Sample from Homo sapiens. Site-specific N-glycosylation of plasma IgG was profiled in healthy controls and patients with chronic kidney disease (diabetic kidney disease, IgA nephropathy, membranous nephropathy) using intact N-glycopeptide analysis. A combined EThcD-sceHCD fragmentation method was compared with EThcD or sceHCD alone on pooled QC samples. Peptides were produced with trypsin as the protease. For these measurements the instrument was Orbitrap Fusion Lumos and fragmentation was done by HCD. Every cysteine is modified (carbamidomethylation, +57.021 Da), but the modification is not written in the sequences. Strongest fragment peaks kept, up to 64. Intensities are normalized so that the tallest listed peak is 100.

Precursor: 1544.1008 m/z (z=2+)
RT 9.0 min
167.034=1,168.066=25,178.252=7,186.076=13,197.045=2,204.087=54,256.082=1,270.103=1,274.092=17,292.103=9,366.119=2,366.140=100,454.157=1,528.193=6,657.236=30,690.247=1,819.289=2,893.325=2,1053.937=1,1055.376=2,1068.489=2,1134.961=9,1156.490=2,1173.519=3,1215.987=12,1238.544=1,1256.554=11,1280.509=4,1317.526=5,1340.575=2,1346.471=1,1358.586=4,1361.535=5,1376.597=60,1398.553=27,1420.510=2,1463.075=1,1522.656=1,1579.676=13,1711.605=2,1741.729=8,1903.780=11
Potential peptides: unassigned
Precursor neutral mass: 3086.187 Da